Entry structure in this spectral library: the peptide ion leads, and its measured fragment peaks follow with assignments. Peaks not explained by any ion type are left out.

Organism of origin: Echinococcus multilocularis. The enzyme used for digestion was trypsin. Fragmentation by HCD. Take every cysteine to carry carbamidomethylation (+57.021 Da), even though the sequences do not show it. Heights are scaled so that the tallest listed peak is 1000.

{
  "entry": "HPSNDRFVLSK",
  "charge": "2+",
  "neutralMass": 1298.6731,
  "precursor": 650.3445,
  "mz": [110.072,129.103,130.087,147.113,216.134,234.145,235.119,247.144,347.229,524.775,533.775,572.811,577.291,581.814,641.338,749.467,978.534,1047.557,1065.567,1144.607,1162.622],
  "height": [1000,197,66,116,49,141,769,50,60,34,38,40,146,340,456,69,78,144,215,51,382],
  "annotation": ["imm(H)","y1-H2O","y1-NH3","y1","y2-H2O","y2","b2","int(FV)","y3","b9-H2O^2","b9^2","y10-H2O^2","b10^2","y10^2","precursor-H2O^2","y6","y8","y9-H2O","y9","y10-H2O","y10"]
}
Chance of being right: 0.99

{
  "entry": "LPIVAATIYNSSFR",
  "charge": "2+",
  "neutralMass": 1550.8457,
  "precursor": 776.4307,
  "mz": [171.113,175.119,183.149,185.165,211.144,213.159,306.217,310.212,324.228,381.249,395.304,423.295,452.286,466.335,494.333,496.250,565.370,593.269,610.294,648.406,773.356,886.439,987.490,1041.503,1058.526,1111.548,1129.564,1210.620,1228.635,1341.718],
  "height": [34,114,734,60,1000,47,57,396,312,222,126,134,76,29,67,40,29,37,78,37,272,149,409,37,496,49,757,36,552,208],
  "annotation": ["int(VA)","y1","a2","int(IV-CO)","b2","int(IV)","b3-H2O","int(PIV)","b3","int(PIVA)","a4","b4","int(PIVAA)","a5","b5","y4","b6","y5-NH3","y5","b7-H2O","y6","y7","y8","y9-NH3","y9","y10-H2O","y10","y11-H2O","y11","y12"]
}
Chance of being right: 0.99

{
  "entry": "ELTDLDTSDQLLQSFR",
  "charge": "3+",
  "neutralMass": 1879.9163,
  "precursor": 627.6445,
  "mz": [171.077,175.119,189.086,199.072,201.123,215.139,217.082,225.123,229.118,242.151,243.133,244.093,322.189,326.171,330.167,409.219,441.197,445.193,459.205,519.269,520.254,537.278,650.363,763.449,874.472,891.513,1006.534],
  "height": [104,454,103,106,249,433,252,148,166,107,134,148,105,146,111,464,264,112,94,144,201,893,1000,364,115,140,93],
  "annotation": ["int(TS-H2O)","y1","int(TS)","int(TD-H2O)","int(DL-CO)","a2","int(TD)","b2-H2O","int(DL)","int(QL)","b2","int(DQ)","y2","b3-H2O","int(LTD)","y3","b4-H2O","int(TDLD)","b4","y4-H2O","y4-NH3","y4","y5","y6","y7-NH3","y7","y8"]
}
Chance of being right: 0.99

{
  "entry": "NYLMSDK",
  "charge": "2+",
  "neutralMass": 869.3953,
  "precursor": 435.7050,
  "mz": [84.081,86.097,87.056,88.040,104.053,129.102,130.086,136.076,147.113,250.119,262.139,278.113,349.172,480.212,593.297],
  "height": [348,773,243,340,139,487,222,853,421,1000,257,134,606,703,429],
  "annotation": ["imm(K-NH3)","imm(L/I)","a1","imm(D)","imm(M)","y1-H2O","y1-NH3","imm(Y)","y1","a2","y2","b2","y3","y4","y5"]
}
Chance of being right: 0.99

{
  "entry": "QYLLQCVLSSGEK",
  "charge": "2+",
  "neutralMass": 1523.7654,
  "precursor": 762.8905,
  "mz": [129.102,130.086,136.076,147.113,242.151,260.106,264.134,274.118,292.129,333.175,387.204,388.187,405.213,420.208,507.240,620.325,719.397,753.888,754.380,879.424,990.462,1007.480,1120.566,1233.653],
  "height": [374,183,402,376,211,177,1000,455,682,236,461,521,667,415,888,711,413,359,240,966,544,588,602,392],
  "annotation": ["y1-H2O","y1-NH3","imm(Y)","y1","int(LQ)","int(CV)","a2","b2-H2O","b2","y3","b3-H2O","b3-NH3","b3","y4","y5","y6","y7","precursor-H2O^2","precursor-NH3^2","y8","y9-NH3","y9","y10","y11"]
}
Chance of being right: 0.99

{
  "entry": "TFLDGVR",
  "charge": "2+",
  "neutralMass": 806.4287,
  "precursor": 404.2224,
  "mz": [72.082,74.061,86.097,88.040,120.081,158.093,175.119,221.129,249.123,331.209,446.235,559.320],
  "height": [234,125,1000,39,547,66,263,807,93,366,131,287],
  "annotation": ["imm(V)","a1","imm(L/I)","imm(D)","imm(F)","y1-NH3","y1","a2","b2","y3","y4","y5"]
}
Chance of being right: 0.95